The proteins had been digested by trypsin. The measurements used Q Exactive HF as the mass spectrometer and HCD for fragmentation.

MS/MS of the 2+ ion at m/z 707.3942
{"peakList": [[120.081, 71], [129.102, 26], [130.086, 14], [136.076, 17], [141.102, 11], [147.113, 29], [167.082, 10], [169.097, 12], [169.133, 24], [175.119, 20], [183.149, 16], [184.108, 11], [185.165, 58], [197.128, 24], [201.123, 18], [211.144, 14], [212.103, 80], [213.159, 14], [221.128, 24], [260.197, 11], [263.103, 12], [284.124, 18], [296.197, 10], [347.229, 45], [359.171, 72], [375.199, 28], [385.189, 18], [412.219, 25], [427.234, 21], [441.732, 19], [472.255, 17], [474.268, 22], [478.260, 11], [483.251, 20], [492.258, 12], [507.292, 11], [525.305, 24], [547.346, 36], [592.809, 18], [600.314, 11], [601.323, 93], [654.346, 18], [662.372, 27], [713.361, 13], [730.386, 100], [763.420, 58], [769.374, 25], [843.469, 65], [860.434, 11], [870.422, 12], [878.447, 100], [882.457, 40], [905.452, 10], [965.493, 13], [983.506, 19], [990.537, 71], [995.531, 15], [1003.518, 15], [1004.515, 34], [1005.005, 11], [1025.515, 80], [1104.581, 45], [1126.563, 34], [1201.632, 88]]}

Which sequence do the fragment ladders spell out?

Neutral precursor mass: 1412.774 Da, from m/z 707.3942 at charge 2+.

The y ladder begins at 19.018 (water plus a proton) and is read from the C-terminus:
y1 175.119: +156.101 = R
y3 375.199: +200.080 = a gap consistent with A + E
y4 474.268: +99.069 = V
y6 730.386: +256.118 = a gap consistent with Q + Q
y7 843.469: +113.083 = L/I
y8 990.537: +147.068 = F
y9 1104.581: +114.044 = N
y10 1201.632: +97.051 = P
What is left from the last y ion to MH+: 212.15 = a gap consistent with L/I + V

Combined: <gap 212.15>PNFL<gap 256.118>V<gap 200.080>R. These steps give only the mass of each gap. I and L are not distinguished.

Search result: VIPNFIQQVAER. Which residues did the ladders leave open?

VI accounts for the 212.15 gap (calc. 212.152).
QQ accounts for the 256.118 gap (calc. 256.117).
AE accounts for the 200.080 gap (calc. 200.080).
Total: 1412.778 Da calculated, 1412.774 Da from the precursor.

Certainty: 99%
Identified fragments: 120.081 -> F immonium; 175.119 -> y1; 185.165 -> a2; 213.159 -> b2; 359.171 -> PNF internal; 375.199 -> y3; 472.255 -> IPNF internal; 474.268 -> y4; 592.809 -> y10-NH3++; 600.314 -> PNFIQ internal; 601.323 -> y10++; 713.361 -> y6-NH3; 730.386 -> y6; 843.469 -> y7; 990.537 -> y8; 1104.581 -> y9; 1201.632 -> y10
Probably mixed in: IPADKIEDLTFDTDSISIK (3+), giving 147.113 -> y1; 211.144 -> b2; 260.197 -> y2; 347.229 -> y3; 525.305 -> b5; 547.346 -> y5; 662.372 -> y6; 763.420 -> y7; 878.447 -> y8; 882.457 -> b8; 1025.515 -> y9; 1126.563 -> y10